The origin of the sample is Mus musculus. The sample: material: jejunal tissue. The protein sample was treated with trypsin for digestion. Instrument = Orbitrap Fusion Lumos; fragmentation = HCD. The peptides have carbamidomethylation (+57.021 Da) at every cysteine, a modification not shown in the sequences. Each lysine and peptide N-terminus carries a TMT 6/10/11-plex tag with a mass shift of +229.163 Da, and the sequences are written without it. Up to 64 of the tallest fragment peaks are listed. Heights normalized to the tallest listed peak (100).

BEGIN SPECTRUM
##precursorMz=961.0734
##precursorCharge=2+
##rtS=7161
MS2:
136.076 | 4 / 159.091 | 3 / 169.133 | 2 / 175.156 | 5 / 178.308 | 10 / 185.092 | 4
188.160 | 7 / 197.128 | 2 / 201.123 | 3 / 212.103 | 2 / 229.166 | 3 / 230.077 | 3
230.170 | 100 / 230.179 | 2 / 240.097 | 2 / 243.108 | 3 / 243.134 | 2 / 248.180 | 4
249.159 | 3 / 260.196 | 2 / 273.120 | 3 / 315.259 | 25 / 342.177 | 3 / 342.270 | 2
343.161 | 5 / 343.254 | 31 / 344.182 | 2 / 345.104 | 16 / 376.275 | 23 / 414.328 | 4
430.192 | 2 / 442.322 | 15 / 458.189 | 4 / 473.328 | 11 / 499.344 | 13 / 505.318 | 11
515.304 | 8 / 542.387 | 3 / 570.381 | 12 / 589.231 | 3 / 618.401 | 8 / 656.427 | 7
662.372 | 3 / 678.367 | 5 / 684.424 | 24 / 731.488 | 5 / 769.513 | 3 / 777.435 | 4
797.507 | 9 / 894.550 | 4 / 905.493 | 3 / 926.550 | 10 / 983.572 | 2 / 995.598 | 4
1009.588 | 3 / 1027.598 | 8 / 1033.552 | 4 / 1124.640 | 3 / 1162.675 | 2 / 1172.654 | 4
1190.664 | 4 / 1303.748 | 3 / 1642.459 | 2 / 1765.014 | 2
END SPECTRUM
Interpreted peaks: 376.275 = y(1), 505.318 = y(2), 618.401 = y(3), 731.488 = y(4), 894.550 = y(5), 995.598 = y(6), 1124.640 = y(7), 343.254 = b(1), 442.322 = b(2), 499.344 = b(3), 570.381 = b(4), 684.424 = b(5), 797.507 = b(6), 926.550 = b(7), 1027.598 = b(8), 1190.664 = b(9), 1303.748 = b(10), 1009.588 = b(8)-H2O, 1172.654 = b(9)-H2O, 315.259 = a(1), 414.328 = a(2), 542.387 = a(4), 656.427 = a(5), 769.513 = a(6), 243.108 = int GAN, 243.134 = int IE, 342.177 = int VGAN, 344.182 = int IET, 136.076 = imm Y, 230.170 = cleaved tag
Assignment: IVGANIETYLLEK
Probability: 99%
Other possibilities: none close
Mods: only the fixed ones
Precursor mass error: -0.8 ppm
Share of listed intensity explained: 72%
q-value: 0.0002
Order taken from the database: none